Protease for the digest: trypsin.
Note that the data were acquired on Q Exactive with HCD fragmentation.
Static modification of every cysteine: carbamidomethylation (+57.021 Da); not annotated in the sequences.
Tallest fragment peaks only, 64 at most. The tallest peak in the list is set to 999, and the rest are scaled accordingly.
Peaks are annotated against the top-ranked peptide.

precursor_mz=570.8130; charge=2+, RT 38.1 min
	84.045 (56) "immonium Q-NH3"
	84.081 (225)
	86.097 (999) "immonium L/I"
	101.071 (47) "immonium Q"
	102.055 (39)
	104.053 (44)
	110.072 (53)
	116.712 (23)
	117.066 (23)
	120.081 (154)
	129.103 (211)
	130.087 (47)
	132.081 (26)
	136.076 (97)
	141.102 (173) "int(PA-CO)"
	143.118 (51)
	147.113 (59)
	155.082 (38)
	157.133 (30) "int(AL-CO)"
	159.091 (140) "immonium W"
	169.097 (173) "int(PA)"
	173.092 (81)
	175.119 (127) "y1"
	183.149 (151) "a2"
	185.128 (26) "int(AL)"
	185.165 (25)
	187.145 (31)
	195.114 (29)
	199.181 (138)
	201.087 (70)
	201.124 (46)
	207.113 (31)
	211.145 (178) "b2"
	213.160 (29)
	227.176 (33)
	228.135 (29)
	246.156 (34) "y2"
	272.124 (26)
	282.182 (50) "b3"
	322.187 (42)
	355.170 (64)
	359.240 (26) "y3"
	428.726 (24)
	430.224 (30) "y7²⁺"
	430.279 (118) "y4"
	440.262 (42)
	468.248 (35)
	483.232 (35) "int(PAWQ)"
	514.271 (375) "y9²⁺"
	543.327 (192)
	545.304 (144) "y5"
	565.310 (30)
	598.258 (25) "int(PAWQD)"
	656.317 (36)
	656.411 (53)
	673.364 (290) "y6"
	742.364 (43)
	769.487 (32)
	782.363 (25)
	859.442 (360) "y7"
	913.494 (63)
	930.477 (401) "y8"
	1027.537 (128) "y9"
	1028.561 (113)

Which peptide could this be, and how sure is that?
LPAWQDALAR (prob. 99%)

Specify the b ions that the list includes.
b2 and b3.

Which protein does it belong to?
dTDP-4-dehydrorhamnose reductase (rfbD, B0MHD2, Anaerostipes caccae), residues 265 to 274.